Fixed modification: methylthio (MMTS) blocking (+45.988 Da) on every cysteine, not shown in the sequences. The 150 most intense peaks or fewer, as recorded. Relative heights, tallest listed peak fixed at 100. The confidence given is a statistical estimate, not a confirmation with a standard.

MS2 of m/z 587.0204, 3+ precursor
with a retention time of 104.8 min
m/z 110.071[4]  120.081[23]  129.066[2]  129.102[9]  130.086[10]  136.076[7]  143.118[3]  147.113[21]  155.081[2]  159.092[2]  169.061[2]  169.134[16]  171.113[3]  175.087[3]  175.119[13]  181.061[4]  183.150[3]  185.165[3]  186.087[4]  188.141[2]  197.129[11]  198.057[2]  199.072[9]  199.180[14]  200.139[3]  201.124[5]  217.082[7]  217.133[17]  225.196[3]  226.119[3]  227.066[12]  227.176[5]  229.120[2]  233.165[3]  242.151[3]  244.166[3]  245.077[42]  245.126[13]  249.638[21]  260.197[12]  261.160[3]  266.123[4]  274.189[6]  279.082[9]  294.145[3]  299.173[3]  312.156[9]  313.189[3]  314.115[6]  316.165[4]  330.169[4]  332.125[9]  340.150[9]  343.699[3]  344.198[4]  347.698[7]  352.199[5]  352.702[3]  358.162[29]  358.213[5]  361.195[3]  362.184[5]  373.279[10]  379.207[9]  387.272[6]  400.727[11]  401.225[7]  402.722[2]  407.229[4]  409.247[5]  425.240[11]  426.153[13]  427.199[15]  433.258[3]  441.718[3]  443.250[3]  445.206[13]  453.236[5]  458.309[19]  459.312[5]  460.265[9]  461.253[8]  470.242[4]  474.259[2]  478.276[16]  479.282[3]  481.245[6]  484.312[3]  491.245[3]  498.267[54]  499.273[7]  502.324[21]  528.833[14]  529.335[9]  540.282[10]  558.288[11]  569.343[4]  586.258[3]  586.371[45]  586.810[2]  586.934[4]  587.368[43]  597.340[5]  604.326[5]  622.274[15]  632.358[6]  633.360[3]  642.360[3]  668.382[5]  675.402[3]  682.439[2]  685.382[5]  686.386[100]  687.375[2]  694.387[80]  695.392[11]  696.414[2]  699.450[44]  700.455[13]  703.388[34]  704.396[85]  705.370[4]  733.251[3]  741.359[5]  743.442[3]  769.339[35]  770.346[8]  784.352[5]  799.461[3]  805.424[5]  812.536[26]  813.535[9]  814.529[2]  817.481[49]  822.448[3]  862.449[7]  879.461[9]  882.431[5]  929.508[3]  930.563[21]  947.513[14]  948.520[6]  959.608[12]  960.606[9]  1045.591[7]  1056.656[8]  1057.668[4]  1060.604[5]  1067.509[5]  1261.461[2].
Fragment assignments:
immonium H: 110.071
immonium F: 120.081
y1: 175.119
int PGA: 226.119
b2: 266.123
y2: 274.189
int LQA: 313.189
int APF: 316.165
b7++: 352.199
b7++ isotope: 352.702
int PFL: 358.213
b3-H2O: 361.195
b3-NH3: 362.184
b3: 379.207
y3: 387.272
b8++: 400.727
b8++ isotope: 401.225
y4: 458.309
y4 isotope: 459.312
b4-H2O: 460.265
b4-NH3: 461.253
int PGAPF: 470.242
b9++: 474.259
b4: 478.276
b4 isotope: 479.282
y9++: 528.833
y9++ isotope: 529.335
y5-NH3: 569.343
b6: 632.358
b6 isotope: 633.360
b12-H2O++: 642.360
b7-H2O: 685.382
y6: 699.450
y6 isotope: 700.455
b7: 703.388
b14++: 743.442
y7: 812.536
y7 isotope: 813.535
b9-H2O: 929.508
b9: 947.513
b9 isotope: 948.520
y8: 959.608
y8 isotope: 960.606
y9: 1056.656
y9 isotope: 1057.668
b10: 1060.604
Candidates:
- QHLVPGAPFLLQALVR [0.99]
Mods: none; Molecular formula: C83H135N23O19; Calculated mass: 1758.0305 Da; Error: +5.1 ppm; Matched intensity: 26%

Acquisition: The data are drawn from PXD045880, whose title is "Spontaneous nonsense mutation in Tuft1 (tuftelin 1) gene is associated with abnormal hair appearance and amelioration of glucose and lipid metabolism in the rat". Sample source (organism): Rattus norvegicus. Enzyme used for proteolysis: trypsin. These are HCD spectra acquired on Orbitrap Exploris 480.